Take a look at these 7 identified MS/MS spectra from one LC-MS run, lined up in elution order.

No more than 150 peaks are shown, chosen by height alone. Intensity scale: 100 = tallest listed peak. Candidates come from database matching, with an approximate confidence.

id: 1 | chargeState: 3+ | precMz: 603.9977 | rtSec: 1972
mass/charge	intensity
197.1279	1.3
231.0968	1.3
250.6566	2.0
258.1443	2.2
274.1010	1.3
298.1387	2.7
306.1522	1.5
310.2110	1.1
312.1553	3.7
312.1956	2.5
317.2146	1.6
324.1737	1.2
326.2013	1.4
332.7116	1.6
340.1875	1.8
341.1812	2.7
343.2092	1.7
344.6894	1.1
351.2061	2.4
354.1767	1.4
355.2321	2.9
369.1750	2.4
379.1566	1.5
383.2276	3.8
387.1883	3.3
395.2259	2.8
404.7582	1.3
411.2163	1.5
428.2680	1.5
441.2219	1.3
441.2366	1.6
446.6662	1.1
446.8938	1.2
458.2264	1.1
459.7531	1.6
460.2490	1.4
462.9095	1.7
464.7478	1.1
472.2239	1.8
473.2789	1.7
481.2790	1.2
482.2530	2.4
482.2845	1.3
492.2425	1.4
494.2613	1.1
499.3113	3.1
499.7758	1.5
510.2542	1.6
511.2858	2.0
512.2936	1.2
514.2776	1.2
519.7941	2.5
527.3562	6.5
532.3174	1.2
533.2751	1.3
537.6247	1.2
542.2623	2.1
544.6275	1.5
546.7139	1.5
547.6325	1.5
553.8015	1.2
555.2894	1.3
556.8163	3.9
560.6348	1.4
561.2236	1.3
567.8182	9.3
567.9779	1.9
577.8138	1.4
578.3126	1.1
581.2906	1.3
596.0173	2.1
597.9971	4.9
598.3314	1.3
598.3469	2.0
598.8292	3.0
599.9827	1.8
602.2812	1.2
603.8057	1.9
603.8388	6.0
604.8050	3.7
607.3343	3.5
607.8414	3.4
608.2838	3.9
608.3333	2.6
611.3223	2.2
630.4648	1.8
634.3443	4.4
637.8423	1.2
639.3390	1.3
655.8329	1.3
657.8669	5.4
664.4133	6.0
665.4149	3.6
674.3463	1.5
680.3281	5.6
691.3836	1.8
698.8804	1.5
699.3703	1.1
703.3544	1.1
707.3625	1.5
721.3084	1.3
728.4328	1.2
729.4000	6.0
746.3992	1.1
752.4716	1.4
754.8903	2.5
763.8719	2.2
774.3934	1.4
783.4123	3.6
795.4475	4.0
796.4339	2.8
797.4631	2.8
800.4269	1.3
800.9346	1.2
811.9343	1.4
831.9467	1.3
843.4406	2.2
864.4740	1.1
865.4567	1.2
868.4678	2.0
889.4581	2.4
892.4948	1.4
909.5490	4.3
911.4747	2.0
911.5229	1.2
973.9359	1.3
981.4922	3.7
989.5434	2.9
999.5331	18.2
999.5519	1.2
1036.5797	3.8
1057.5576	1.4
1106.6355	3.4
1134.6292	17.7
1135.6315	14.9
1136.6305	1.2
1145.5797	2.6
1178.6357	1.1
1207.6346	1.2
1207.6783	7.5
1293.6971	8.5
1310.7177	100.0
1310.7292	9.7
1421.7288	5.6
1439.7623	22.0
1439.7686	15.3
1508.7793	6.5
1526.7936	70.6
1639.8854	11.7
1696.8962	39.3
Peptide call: LGISEPTLAQATEARPR
Confidence in the match: 0.99
Cleavages seen: 13 of 16
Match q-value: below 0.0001
Order not shown by the fragments: T12-E13, R15-R17
Fragment matches: 231.0968 -> int. TE; 258.1443 -> int. GIS; 383.2276 -> int. PTLA; 387.1883 -> int. GISE; 428.2680 -> y3; 441.2366 -> int. EPTL; 464.7478 -> y8++; 482.2845 -> y4-NH3; 499.3113 -> y4; 511.2858 -> int. PTLAQ; 512.2936 -> int. PTLAQ isotope; 556.8163 -> y10++; 597.9971 -> p-H2O+++; 598.3314 -> p-H2O+++ isotope; 598.8292 -> y11-NH3++; 607.3343 -> y11++; 607.8414 -> y11++ isotope; 611.3223 -> y5-NH3; 729.4000 -> y6; 754.8903 -> y14-H2O++; 783.4123 -> y7-NH3; 800.4269 -> y7; 811.9343 -> y15-NH3++; 864.4740 -> b9-H2O; 911.4747 -> y8-NH3; 999.5331 -> y9; 1293.6971 -> y12-NH3; 1310.7177 -> y12; 1439.7623 -> y13; 1508.7793 -> y14-H2O; 1526.7936 -> y14; 1639.8854 -> y15; 1696.8962 -> y16

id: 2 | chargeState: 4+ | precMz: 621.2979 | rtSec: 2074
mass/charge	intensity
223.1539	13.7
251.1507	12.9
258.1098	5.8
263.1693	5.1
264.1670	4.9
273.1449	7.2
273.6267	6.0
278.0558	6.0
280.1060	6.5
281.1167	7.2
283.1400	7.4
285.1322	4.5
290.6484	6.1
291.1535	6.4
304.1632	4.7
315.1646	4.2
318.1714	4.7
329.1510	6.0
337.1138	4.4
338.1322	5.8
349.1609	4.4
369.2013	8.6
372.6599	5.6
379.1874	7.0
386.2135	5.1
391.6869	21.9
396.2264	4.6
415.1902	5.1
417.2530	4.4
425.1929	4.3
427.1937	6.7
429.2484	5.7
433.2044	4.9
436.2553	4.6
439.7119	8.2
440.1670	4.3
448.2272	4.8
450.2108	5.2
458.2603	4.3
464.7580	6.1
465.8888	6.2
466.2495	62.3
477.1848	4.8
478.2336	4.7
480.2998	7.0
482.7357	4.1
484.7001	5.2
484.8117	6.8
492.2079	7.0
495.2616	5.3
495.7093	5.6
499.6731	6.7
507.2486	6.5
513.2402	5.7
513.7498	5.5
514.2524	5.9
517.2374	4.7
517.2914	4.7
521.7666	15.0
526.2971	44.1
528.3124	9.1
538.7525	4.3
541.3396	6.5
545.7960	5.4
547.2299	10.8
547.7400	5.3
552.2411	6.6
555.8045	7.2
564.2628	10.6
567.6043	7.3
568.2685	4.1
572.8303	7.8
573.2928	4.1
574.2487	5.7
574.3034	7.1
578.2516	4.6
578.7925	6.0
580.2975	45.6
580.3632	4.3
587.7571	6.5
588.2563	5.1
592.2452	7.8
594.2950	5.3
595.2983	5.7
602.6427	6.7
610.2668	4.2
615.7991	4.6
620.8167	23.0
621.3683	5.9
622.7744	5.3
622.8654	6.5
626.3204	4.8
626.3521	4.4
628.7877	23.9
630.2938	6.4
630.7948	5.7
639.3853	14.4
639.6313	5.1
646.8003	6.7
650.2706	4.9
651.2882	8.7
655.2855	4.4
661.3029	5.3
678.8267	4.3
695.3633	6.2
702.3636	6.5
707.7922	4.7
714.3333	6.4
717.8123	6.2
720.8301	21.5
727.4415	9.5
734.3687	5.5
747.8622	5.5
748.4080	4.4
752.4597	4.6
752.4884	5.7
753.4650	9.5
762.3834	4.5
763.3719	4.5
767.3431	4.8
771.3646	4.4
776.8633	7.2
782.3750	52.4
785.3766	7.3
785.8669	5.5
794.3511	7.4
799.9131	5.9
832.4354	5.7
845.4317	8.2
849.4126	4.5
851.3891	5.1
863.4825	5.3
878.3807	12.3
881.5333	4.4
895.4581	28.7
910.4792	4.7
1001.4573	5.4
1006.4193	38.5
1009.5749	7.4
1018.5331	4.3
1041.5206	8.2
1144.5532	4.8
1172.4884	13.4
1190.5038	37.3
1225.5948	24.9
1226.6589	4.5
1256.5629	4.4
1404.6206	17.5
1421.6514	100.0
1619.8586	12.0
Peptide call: HIPAGGDHGGLDEPSFLAMNPHGR
Confidence in the match: 0.90
Cleavages seen: 11 of 23
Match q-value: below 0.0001
Order not shown by the fragments: H1-I2, P3-H8, L11-D12, P14-S15, A18-M19, H22-R24
Fragment matches: 223.1539 -> a2; 251.1507 -> b2; 283.1400 -> int. PAGG; 290.6484 -> y5++; 349.1609 -> int. NPH; 369.2013 -> y3; 391.6869 -> y7++; 439.7119 -> y8-NH3++; 448.2272 -> y8++; 450.2108 -> b10++; 458.2603 -> b5-H2O; 466.2495 -> y4; 521.7666 -> y9++; 564.2628 -> b12++; 567.6043 -> b17+++; 580.2975 -> y5; 628.7877 -> b13++; 630.2938 -> b7-H2O; 720.8301 -> b15++; 782.3750 -> y7; 785.3766 -> b8; 794.3511 -> b16++; 849.4126 -> y16++; 895.4581 -> y8; 1256.5629 -> b13

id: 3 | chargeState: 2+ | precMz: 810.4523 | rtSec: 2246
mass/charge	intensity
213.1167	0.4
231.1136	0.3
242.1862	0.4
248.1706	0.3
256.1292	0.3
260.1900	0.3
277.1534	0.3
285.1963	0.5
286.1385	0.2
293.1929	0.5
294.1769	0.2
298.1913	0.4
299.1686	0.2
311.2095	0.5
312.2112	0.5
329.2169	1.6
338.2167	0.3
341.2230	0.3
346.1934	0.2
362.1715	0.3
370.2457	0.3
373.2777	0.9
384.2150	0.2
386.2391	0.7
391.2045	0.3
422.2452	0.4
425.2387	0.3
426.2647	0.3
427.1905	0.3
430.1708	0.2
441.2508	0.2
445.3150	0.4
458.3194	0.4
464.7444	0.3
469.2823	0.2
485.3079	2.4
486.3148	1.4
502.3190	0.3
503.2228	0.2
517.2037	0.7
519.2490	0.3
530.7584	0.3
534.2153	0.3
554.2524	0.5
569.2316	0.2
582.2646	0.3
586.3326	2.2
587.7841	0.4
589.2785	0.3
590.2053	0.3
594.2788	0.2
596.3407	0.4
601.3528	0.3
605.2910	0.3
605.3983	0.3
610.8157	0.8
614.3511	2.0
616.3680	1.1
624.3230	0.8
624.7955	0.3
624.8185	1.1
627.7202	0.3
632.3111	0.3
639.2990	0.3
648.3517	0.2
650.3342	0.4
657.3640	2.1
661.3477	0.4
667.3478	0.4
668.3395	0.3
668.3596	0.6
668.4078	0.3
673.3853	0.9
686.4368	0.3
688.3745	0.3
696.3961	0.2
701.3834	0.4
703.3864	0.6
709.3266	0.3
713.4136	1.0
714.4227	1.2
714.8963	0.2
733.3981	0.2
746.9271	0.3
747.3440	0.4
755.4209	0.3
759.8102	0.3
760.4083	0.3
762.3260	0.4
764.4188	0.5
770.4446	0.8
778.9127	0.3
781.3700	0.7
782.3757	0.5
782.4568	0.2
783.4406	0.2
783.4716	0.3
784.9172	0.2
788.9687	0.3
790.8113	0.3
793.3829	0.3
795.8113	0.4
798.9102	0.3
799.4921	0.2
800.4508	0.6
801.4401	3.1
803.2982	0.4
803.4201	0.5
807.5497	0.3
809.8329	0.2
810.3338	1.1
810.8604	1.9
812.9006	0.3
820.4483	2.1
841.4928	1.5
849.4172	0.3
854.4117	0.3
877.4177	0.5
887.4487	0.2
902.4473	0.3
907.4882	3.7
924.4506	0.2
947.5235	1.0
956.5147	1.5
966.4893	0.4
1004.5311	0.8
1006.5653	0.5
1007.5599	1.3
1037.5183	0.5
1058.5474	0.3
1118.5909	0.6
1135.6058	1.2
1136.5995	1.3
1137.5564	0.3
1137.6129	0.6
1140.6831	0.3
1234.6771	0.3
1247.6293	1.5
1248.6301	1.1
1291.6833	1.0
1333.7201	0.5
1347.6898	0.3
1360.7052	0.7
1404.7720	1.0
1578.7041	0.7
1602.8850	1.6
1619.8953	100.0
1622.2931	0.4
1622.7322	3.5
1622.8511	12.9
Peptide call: KSIGVEVSFGNEILK
Confidence in the match: 0.90
Cleavages seen: 12 of 14
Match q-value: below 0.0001
Order not shown by the fragments: K1-S2, L14-K15
Fragment matches: 242.1862 -> y2-H2O; 311.2095 -> b3-H2O; 329.2169 -> b3; 373.2777 -> y3; 386.2391 -> b4; 485.3079 -> b5; 486.3148 -> b5 isotope; 502.3190 -> y4; 596.3407 -> b6-H2O; 614.3511 -> b6; 616.3680 -> y5; 624.3230 -> b12++; 673.3853 -> y6; 696.3961 -> b7-NH3; 713.4136 -> b7; 800.4508 -> b8; 801.4401 -> p-H2O++; 803.4201 -> y7-NH3; 820.4483 -> y7; 907.4882 -> y8; 947.5235 -> b9; 1004.5311 -> b10; 1006.5653 -> y9; 1118.5909 -> b11; 1135.6058 -> y10; 1136.5995 -> y10 isotope; 1137.6129 -> y10 2nd isotope; 1234.6771 -> y11; 1247.6293 -> b12; 1248.6301 -> b12 isotope; 1291.6833 -> y12; 1360.7052 -> b13; 1404.7720 -> y13; 1619.8953 -> p

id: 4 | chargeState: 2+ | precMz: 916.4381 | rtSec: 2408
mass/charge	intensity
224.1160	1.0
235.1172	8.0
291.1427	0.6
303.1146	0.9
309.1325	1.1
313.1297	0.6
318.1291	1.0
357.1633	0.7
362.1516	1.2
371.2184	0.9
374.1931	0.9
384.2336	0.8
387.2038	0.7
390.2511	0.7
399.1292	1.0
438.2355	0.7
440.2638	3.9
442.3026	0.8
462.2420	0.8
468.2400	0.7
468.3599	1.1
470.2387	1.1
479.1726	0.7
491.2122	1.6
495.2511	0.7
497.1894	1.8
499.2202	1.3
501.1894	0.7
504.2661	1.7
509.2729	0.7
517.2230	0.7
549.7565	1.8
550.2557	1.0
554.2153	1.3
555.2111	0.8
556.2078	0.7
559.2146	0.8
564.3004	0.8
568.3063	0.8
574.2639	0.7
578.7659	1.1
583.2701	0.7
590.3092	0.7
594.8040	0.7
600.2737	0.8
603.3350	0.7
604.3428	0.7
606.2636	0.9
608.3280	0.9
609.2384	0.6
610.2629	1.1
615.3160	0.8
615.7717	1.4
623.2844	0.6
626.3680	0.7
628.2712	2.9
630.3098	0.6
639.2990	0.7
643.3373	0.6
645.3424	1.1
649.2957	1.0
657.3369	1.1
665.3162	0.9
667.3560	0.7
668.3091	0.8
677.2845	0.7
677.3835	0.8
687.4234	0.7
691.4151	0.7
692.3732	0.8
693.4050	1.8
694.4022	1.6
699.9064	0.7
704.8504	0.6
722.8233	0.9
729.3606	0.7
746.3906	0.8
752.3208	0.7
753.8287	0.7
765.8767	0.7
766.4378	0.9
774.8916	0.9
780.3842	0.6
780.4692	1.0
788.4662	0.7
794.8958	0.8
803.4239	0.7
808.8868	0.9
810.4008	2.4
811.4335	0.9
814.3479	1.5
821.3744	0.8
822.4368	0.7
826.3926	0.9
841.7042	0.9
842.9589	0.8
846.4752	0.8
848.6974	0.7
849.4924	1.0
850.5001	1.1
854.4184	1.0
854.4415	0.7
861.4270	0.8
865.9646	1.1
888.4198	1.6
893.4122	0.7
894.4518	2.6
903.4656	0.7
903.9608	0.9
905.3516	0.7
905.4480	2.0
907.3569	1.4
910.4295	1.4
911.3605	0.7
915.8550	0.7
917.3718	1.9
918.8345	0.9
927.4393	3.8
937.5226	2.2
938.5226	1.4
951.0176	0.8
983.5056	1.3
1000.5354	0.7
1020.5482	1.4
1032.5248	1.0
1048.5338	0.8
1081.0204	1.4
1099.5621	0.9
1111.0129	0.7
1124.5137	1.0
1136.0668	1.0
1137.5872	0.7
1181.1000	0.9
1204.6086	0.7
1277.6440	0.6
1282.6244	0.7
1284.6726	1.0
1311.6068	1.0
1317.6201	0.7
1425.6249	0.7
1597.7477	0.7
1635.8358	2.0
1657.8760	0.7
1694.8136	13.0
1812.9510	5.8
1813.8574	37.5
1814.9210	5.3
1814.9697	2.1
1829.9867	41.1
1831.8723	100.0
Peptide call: HPYTEWLGNMVDLEK
Confidence in the match: 0.90
Cleavages seen: 9 of 14
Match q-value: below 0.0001
Order not shown by the fragments: Y3-T4, G8-N9, D12-K15
Fragment matches: 235.1172 -> b2; 499.2202 -> b4; 504.2661 -> y4; 549.7565 -> b9++; 550.2557 -> b9++ isotope; 600.2737 -> a5; 603.3350 -> y5; 606.2636 -> b10-H2O++; 610.2629 -> b5-H2O; 628.2712 -> b5; 814.3479 -> b6; 888.4198 -> y8-NH3; 905.4480 -> y8; 927.4393 -> b7; 1204.6086 -> y10; 1311.6068 -> b11-NH3; 1425.6249 -> b12-H2O; 1597.7477 -> y13; 1694.8136 -> y14; 1831.8723 -> p
Apparently also in the isolation window: HNGGMGLLLSGVPGVPPAR/2 at m/z 914.99, with 309.1325 -> b3; 440.2638 -> y4; 497.1894 -> b5; 554.2153 -> b6; 693.4050 -> y7; 780.3842 -> b8; 849.4924 -> y9

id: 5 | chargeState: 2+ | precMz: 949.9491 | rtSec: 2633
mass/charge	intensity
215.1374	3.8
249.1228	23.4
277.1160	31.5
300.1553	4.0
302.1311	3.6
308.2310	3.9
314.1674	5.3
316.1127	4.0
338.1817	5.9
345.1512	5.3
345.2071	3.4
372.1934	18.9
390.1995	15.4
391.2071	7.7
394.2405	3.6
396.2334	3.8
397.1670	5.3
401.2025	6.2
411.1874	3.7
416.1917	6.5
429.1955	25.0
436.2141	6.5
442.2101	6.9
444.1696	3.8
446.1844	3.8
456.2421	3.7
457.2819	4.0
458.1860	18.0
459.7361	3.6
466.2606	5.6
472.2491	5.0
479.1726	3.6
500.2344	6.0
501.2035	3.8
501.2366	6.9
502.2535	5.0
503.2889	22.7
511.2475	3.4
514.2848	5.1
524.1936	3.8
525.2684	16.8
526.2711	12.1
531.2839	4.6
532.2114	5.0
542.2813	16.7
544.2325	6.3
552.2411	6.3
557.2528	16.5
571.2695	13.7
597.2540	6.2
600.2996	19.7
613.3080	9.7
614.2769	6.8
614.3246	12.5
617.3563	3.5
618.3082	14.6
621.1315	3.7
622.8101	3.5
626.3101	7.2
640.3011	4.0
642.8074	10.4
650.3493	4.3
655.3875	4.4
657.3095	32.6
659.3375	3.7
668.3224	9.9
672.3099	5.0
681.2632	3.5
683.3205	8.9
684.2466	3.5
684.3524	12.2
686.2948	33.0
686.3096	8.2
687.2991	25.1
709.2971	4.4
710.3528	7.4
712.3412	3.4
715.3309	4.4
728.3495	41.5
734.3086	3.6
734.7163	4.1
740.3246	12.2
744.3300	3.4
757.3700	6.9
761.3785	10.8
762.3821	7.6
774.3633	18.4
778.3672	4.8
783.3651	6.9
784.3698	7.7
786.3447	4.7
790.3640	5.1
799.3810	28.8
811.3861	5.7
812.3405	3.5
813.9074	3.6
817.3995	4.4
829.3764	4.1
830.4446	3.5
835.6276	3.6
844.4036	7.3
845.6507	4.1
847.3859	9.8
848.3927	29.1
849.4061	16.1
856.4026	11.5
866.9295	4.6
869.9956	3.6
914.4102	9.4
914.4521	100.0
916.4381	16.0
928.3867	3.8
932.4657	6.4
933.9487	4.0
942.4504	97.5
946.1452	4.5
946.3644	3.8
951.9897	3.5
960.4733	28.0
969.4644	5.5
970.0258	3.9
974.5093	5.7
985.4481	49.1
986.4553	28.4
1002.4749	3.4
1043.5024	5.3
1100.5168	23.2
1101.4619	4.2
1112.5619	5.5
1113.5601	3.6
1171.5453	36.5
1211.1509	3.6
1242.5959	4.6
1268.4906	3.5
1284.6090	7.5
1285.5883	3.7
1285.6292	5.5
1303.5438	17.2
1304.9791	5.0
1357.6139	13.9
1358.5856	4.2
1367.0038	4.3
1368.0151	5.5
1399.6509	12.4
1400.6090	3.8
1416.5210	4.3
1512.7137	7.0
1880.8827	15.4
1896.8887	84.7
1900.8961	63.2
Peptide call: LEADLDAAGEPGFSFFGR
Confidence in the match: 0.99
Cleavages seen: 10 of 17
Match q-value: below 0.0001
Order not shown by the fragments: L1-A3, G12-F13, S14-R18
Fragment matches: 215.1374 -> a2; 300.1553 -> int. ADL; 314.1674 -> b3; 316.1127 -> int. EAD; 401.2025 -> a4; 411.1874 -> b4-H2O; 429.1955 -> b4; 514.2848 -> a5; 542.2813 -> b5; 613.3080 -> y5; 657.3095 -> b6; 683.3205 -> int. PGFSFF; 728.3495 -> b7; 784.3698 -> y15-H2O++; 799.3810 -> b8; 817.3995 -> y7; 856.4026 -> b9; 914.4521 -> y8; 985.4481 -> b10; 986.4553 -> b10 isotope; 1043.5024 -> y9; 1100.5168 -> y10; 1171.5453 -> y11; 1242.5959 -> y12; 1357.6139 -> y13

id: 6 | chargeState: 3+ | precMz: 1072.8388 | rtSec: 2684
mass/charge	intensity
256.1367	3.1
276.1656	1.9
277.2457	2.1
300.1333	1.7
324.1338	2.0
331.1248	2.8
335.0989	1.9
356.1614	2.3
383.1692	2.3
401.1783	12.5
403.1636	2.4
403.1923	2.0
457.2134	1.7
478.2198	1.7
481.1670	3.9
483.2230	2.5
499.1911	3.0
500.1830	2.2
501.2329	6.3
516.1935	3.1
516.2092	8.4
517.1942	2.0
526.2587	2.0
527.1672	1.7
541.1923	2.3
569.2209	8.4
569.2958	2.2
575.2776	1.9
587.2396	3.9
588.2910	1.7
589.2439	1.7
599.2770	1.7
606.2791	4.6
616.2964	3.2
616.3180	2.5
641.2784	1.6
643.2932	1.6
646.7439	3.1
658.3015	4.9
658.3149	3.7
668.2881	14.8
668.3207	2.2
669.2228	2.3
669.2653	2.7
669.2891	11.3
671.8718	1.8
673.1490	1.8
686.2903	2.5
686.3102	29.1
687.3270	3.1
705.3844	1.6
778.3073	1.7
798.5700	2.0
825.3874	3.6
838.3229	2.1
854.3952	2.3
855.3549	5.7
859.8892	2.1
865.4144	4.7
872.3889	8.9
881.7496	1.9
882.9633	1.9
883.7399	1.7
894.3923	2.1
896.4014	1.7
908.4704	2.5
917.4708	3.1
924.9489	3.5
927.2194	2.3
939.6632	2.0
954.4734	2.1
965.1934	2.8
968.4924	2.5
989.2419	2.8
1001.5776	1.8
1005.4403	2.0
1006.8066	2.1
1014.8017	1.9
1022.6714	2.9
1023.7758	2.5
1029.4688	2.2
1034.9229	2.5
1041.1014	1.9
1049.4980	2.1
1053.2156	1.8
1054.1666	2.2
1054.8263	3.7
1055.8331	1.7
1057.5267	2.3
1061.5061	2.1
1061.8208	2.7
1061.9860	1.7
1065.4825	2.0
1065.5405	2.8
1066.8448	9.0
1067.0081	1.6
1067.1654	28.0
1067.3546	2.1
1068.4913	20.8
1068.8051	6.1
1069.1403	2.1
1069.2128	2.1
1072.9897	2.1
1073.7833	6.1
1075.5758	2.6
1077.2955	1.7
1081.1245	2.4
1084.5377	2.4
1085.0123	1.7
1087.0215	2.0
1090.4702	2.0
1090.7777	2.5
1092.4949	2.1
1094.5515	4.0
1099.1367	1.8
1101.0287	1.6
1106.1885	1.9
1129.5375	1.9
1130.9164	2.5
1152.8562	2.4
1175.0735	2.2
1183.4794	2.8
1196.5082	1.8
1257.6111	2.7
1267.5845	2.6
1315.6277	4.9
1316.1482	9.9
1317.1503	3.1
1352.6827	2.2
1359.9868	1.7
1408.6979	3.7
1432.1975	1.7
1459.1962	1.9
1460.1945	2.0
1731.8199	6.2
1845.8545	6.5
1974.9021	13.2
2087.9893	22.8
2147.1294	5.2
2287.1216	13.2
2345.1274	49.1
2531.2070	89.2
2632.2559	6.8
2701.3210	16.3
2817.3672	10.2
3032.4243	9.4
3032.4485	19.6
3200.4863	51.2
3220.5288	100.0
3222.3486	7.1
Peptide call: GQNTDAVWGSILENEGSVQHLDFLSQDEK
Confidence in the match: 0.90
Cleavages seen: 14 of 28
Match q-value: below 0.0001
Order not shown by the fragments: G1-N3, G9-S10, E15-Q19, L21-L24, S25-K29
Fragment matches: 300.1333 -> b3; 331.1248 -> int. NTD; 383.1692 -> b4-H2O; 401.1783 -> b4; 501.2329 -> y4-H2O; 516.2092 -> b5; 569.2209 -> b6-H2O; 587.2396 -> b6; 589.2439 -> y5-NH3; 606.2791 -> y5; 616.2964 -> y10++; 658.3149 -> a7; 668.2881 -> b7-H2O; 686.3102 -> b7; 854.3952 -> b8-H2O; 855.3549 -> b8-NH3; 872.3889 -> b8; 1061.9860 -> b20++; 1066.8448 -> p-H2O+++; 1067.1654 -> p-NH3+++; 1094.5515 -> y9; 1101.0287 -> y19++; 1129.5375 -> b11; 1257.6111 -> y22-NH3++; 1315.6277 -> y23++; 1408.6979 -> y25++; 1459.1962 -> y26++; 1731.8199 -> y15; 1845.8545 -> y16; 1974.9021 -> y17; 2087.9893 -> y18; 2345.1274 -> y21; 2531.2070 -> y22; 2701.3210 -> y24

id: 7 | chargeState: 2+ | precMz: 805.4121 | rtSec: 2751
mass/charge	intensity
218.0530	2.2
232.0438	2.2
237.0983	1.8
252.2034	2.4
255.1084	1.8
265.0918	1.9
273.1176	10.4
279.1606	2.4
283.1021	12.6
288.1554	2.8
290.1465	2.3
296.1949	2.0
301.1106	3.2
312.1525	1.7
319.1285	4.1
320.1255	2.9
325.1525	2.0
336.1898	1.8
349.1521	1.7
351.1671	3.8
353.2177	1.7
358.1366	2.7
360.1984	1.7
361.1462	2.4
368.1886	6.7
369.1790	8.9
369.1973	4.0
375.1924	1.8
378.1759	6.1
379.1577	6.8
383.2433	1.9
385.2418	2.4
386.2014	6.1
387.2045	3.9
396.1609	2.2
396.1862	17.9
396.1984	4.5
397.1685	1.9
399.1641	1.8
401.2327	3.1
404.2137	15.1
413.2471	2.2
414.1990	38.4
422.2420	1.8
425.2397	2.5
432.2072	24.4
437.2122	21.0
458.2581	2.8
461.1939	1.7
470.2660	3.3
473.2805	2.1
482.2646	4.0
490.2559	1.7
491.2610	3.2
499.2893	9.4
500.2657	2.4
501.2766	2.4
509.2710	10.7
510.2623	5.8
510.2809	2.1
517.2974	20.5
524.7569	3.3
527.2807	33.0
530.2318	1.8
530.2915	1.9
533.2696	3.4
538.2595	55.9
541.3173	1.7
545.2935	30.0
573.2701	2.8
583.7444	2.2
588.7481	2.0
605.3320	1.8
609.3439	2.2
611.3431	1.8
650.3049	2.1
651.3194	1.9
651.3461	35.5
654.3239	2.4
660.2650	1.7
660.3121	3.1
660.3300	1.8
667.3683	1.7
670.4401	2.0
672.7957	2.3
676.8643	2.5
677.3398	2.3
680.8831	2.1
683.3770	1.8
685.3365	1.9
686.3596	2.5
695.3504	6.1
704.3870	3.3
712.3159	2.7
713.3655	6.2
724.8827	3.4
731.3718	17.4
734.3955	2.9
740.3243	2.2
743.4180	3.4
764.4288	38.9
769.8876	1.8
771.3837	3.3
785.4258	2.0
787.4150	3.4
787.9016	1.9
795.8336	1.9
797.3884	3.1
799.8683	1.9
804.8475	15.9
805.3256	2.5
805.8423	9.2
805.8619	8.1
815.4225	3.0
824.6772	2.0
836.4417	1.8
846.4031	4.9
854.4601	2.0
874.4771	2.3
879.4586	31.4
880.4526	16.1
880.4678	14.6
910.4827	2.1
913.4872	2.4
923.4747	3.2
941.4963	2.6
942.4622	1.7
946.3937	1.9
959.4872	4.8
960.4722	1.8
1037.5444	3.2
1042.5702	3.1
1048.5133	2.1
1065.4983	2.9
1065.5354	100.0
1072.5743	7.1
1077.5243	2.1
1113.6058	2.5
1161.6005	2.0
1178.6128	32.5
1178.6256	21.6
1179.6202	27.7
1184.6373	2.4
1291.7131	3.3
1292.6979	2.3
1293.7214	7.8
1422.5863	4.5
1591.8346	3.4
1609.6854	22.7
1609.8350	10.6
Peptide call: GSSSLLWDLLTFDR
Confidence in the match: 0.99
Cleavages seen: 9 of 13
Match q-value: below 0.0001
Order not shown by the fragments: G1-S4, D13-R14
Fragment matches: 273.1176 -> y2-NH3; 288.1554 -> int. SSL; 290.1465 -> y2; 301.1106 -> b4-H2O; 319.1285 -> b4; 404.2137 -> a5; 414.1990 -> b5-H2O; 432.2072 -> b5; 437.2122 -> y3; 517.2974 -> a6; 524.7569 -> y8-NH3++; 527.2807 -> b6-H2O; 533.2696 -> y8++; 538.2595 -> y4; 545.2935 -> b6; 651.3461 -> y5; 713.3655 -> b7-H2O; 724.8827 -> y12-NH3++; 731.3718 -> b7; 764.4288 -> y6; 846.4031 -> b8; 879.4586 -> y7; 880.4678 -> y7 isotope; 959.4872 -> b9; 1048.5133 -> y8-NH3; 1065.5354 -> y8; 1072.5743 -> b10; 1161.6005 -> y9-NH3; 1178.6256 -> y9; 1179.6202 -> y9 isotope; 1291.7131 -> y10

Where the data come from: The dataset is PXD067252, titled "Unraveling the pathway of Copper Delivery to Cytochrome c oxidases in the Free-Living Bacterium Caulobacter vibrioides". The analysed material came from Caulobacter vibrioides NA1000. The peptides come from proteins digested with trypsin. The instrument was timsTOF Pro.